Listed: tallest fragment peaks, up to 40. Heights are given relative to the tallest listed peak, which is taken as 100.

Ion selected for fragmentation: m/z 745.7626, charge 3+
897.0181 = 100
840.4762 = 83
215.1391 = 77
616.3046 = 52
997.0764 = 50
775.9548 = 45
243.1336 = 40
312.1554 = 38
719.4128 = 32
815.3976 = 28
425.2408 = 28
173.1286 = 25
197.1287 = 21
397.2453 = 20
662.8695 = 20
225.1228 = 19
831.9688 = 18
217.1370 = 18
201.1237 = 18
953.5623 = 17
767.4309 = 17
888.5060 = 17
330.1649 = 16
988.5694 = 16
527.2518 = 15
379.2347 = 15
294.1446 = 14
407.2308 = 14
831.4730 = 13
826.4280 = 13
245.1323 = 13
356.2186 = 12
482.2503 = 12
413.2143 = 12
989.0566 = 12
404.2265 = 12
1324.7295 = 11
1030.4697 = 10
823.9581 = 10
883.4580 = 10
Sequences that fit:
1. ELSILELLNTLLRTVNHEK | 99%
Calculated mass: 2234.2634 Da
Share of listed intensity explained: 71%
Bond coverage: 9 of 18
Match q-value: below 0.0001
Protein's organism: Mus musculus
Order not shown by the fragments: E1-L2, N9-V15, H17-K19
Fragment ions:
173.1286  internal LS-CO
201.1237  internal LS
215.1391  a2
225.1228  b2-H2O
243.1336  b2
312.1554  b3-H2O
330.1649  b3
356.2186  internal ILE
413.2143  y3
425.2408  b4-H2O
527.2518  y4
662.8695  y11²⁺
719.4128  y12²⁺
775.9548  y13²⁺
831.4730  y14-H2O²⁺
831.9688  y14-NH3²⁺
840.4762  y14²⁺
888.5060  y15-NH3²⁺
897.0181  y15²⁺
953.5623  y16²⁺
988.5694  y17-NH3²⁺
997.0764  y17²⁺
1324.7295  y11

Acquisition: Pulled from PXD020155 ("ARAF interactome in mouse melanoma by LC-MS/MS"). The sample derives from Mus musculus. Conditions of this sample: strain: NRAS-mutated mouse melanoma cells; material: cultured melanoma cells; medium: HAM F-12 with 10% fetal bovine serum; extract: anti-ARAF immunoprecipitation, on-bead tryptic digest. Protein digestion was performed with trypsin. Recorded with HCD fragmentation (instrument: Q Exactive HF-X).